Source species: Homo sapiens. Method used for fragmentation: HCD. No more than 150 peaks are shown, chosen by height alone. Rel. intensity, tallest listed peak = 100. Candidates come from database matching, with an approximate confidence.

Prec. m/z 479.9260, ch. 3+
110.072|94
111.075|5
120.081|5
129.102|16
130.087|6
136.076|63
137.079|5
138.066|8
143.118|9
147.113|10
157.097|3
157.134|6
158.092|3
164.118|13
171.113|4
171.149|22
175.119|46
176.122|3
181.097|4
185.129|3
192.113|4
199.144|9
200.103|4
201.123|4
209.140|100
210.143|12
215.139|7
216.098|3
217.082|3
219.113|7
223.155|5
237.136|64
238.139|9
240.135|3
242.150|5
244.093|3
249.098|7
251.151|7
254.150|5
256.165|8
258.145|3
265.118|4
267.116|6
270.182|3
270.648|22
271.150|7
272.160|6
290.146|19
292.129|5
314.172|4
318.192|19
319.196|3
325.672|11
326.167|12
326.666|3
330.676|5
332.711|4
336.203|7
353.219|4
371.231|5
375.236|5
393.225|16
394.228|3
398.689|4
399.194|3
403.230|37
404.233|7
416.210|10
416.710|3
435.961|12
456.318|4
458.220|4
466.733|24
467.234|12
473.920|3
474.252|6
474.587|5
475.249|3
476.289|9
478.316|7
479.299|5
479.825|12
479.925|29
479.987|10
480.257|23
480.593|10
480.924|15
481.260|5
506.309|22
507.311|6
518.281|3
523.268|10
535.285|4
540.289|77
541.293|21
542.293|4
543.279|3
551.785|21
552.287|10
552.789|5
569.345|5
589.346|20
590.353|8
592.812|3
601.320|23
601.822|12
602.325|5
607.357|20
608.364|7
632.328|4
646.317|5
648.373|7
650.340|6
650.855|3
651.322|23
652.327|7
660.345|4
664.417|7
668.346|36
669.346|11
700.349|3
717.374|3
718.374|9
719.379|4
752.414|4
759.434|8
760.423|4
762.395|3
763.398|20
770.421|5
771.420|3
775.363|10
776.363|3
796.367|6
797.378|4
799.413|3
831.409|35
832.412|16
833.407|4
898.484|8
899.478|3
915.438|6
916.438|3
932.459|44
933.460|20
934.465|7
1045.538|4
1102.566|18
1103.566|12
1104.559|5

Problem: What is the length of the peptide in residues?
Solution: 12 amino acid residues.

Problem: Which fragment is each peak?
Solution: 175.119 is y1 +R | 290.146 is y2 +D | 403.230 is y3 +I | 540.289 is y4 +H | 270.648 is y4++ | 668.346 is y5 +Q | 831.409 is y6 +Y | 416.210 is y6++ | 932.459 is y7 +T | 466.733 is y7++ | 1045.538 is y8 +I | 1102.566 is y9 +G | 551.785 is y9++ | 601.320 is y10++ +V | 650.855 is y11++ +V | 237.136 is b2 +HV | 336.203 is b3 +V | 393.225 is b4 +G | 506.309 is b5 +I | 607.357 is b6 +T | 770.421 is b7 +Y | 898.484 is b8 +Q | 632.328 is b11++ +HID | 158.092 is y1-NH3 | 650.340 is y5-H2O | 651.322 is y5-NH3 | 325.672 is y5-H2O++ | 326.167 is y5-NH3++ | 915.438 is y7-NH3 | 458.220 is y7-NH3++ | 543.279 is y9-NH3++ | 592.812 is y10-NH3++ | 318.192 is b3-H2O | 589.346 is b6-H2O | 752.414 is b7-H2O | 209.140 is a2 | 478.316 is a5 | 473.920 is precursor-H2O+++ | 474.252 is precursor-NH3+++ | 479.925 is precursor+++ | 719.379 is precursor++ | 129.102 is internal VG-CO | 143.118 is internal GI-CO | 157.097 is internal VG | 171.113 is internal GI | 171.149 is internal VV-CO | 199.144 is internal VV | 215.139 is internal IT | 223.155 is internal HI-CO | 251.151 is internal HI | 254.150 is internal GIT-H2O | 256.165 is internal VVG | 265.118 is internal TY | 270.182 is internal VGI | 272.160 is internal GIT | 292.129 is internal YQ | 371.231 is internal VGIT | 110.072 is H immonium | 136.076 is Y immonium | 111.075 is H immonium M+1 | 137.079 is Y immonium M+1 | 176.122 is y1 M+1 | 210.143 is a2 M+1 | 238.139 is b2 M+1 | 271.150 is y4++ M+1 | 319.196 is b3-H2O M+1 | 326.666 is y5-NH3++ M+1 | 394.228 is b4 M+1 | 404.233 is y3 M+1 | 416.710 is y6++ M+1 | 467.234 is y7++ M+1 | 474.587 is precursor-NH3+++ M+1 | 480.257 is precursor+++ M+1 | 480.593 is precursor+++ M+2 | 480.924 is precursor+++ M+3 | 507.311 is b5 M+1 | 541.293 is y4 M+1 | 542.293 is y4 M+2 | 552.287 is y9++ M+1 | 552.789 is y9++ M+2 | 590.353 is b6-H2O M+1 | 601.822 is y10++ M+1 | 602.325 is y10++ M+2 | 608.364 is b6 M+1 | 652.327 is y5-NH3 M+1 | 669.346 is y5 M+1 | 771.420 is b7 M+1 | 832.412 is y6 M+1 | 916.438 is y7-NH3 M+1 | 933.460 is y7 M+1 | 934.465 is y7 M+2 | 1103.566 is y9 M+1

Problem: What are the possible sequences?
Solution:
- HVVGITYQHIDR 99%